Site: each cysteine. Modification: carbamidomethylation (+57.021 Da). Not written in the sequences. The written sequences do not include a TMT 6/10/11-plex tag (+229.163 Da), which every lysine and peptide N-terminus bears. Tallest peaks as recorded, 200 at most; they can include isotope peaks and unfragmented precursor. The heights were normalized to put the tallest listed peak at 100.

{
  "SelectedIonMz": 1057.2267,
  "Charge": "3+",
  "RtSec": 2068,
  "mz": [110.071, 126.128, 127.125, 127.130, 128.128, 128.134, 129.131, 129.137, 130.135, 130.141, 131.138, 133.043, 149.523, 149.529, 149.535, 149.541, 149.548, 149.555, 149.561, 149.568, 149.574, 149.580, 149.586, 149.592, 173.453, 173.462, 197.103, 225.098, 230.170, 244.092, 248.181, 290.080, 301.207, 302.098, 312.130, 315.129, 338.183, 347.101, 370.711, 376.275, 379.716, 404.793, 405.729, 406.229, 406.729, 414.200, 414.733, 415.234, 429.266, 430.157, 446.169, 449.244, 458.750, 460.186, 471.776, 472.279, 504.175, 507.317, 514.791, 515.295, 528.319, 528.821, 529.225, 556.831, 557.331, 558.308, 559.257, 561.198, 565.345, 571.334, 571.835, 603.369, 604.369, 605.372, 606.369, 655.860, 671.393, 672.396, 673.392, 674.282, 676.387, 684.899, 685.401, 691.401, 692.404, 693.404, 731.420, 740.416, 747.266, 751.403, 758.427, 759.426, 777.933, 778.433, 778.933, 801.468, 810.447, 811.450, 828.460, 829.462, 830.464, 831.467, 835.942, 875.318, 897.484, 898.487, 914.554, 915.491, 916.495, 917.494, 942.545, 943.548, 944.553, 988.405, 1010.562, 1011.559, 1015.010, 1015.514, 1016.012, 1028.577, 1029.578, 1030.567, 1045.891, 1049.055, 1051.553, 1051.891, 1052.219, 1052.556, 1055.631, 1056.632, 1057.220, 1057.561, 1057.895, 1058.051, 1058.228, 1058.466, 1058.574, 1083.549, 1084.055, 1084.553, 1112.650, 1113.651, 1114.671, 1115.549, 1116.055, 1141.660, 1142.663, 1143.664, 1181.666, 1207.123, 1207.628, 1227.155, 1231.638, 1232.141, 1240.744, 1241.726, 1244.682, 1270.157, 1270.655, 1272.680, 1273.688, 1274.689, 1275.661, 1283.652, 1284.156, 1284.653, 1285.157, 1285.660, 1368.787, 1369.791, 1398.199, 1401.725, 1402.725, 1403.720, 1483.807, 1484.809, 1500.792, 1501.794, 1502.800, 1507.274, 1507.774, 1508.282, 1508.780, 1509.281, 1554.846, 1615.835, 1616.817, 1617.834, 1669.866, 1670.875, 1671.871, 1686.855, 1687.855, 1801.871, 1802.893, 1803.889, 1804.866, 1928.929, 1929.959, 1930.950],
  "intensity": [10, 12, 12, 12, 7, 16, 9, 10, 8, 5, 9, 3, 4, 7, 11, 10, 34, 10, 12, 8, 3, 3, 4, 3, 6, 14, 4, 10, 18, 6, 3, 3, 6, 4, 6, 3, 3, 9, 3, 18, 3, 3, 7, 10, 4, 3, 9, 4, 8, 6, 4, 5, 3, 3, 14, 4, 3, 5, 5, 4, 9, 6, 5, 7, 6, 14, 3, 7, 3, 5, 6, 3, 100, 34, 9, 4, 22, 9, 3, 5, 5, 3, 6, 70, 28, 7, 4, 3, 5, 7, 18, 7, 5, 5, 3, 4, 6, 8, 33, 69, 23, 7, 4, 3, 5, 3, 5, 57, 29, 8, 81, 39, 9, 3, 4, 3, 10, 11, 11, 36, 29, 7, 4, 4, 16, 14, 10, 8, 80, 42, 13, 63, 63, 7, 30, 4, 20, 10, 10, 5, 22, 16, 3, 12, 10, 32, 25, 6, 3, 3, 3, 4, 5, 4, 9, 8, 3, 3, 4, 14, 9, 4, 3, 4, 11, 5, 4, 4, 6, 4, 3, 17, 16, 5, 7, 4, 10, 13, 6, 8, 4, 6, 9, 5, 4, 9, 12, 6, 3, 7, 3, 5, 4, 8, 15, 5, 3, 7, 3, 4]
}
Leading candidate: AQELSALLGCEVDADQVILSHSPMK
Confidence: 0.99
Elemental formula: C131[13C]8H231N33[15N]2O44S2
Calculated mass: 3168.6565 Da
Error: +0.6 ppm
Intensity explained: 62%
Backbone bonds with an ion: 23 of 24
Protein: Haloacid dehalogenase-like hydrolase domain-containing 5 (HDHD5, Q9BXW7)
Location: 100-124
Observed mass: 3168.658 Da
Order taken from the database: L8-G9
Annotated peaks:
y1: 376.275
y2: 507.317
y3: 604.369
y4: 691.401
y5: 828.460
y5++: 414.733
y6: 915.491
y7: 1028.577
y7++: 514.791
y8: 1141.660
y8++: 571.334
y10: 1368.787
y10++: 684.899
y11: 1483.807
y12: 1554.846
y12++: 777.933
y13: 1669.866
b1: 301.207
b2: 429.266
b3: 558.308
b4: 671.393
b5: 758.427
b6: 829.462
b7: 942.545
b9: 1112.650
b10: 1272.680
b11: 1401.725
b12: 1500.792
b14: 1686.855
b15: 1801.871
b16: 1929.959
b22++: 1283.652
y4-H2O: 673.392
y5-H2O: 810.447
y5-H2O++: 405.729
y6-H2O: 897.484
y6-H2O++: 449.244
y7-H2O: 1010.562
y10-NH3++: 676.387
b5-H2O: 740.416
b6-H2O: 811.450
a6: 801.468
a7: 914.554
a10: 1244.682
prec-NH3+++: 1051.553
prec+++: 1057.220
int(SH-CO): 197.103
int(SH): 225.098
int(DQ): 244.092
int(CE): 290.080
int(DAD): 302.098
int(SHS): 312.130
int(ADQ): 315.129
int(LSH): 338.183
int(GCE): 347.101
int(ADQV): 414.200
int(DADQ): 430.157
int(GCEV): 446.169
int(LGCE): 460.186
int(CEVD): 504.175
immonium H: 110.071
immonium C(cam): 133.043
intact tag: 230.170
tag reporter: 126.128
tag reporter: 127.125
tag reporter: 127.130
tag reporter: 128.128
tag reporter: 128.134
tag reporter: 129.131
tag reporter: 129.137
tag reporter: 130.135
tag reporter: 130.141
tag reporter: 131.138
y5++ 13C: 415.234
y7++ 13C: 515.295
y8++ 13C: 571.835
y3 13C: 605.372
b4 13C: 672.396
y4 13C: 692.404
y4 13C2: 693.404
b5 13C: 759.426
y12++ 13C: 778.433
y12++ 13C2: 778.933
b6 13C: 830.464
b6 13C2: 831.467
y6-H2O 13C: 898.487
y6 13C: 916.495
y6 13C2: 917.494
b7 13C: 943.548
b7 13C2: 944.553
y7-H2O 13C: 1011.559
y7 13C: 1029.578
prec-NH3+++ 13C: 1051.891
prec-NH3+++ 13C2: 1052.219
prec-NH3+++ 13C3: 1052.556
b9 13C: 1113.651
y8 13C: 1142.663
y8 13C2: 1143.664
b10 13C: 1273.688
b10 13C2: 1274.689
y10 13C: 1369.791
b11 13C: 1402.725
b11 13C2: 1403.720
y11 13C: 1484.809
b12 13C: 1501.794
b12 13C2: 1502.800
b14 13C: 1687.855
b16 13C: 1930.950

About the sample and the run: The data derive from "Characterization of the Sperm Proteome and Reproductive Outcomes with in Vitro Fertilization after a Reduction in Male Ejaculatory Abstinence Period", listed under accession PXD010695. Source organism: Homo sapiens. Protein cleavage by trypsin. The mass spectrometer used was Orbitrap Fusion, with HCD as the fragmentation method.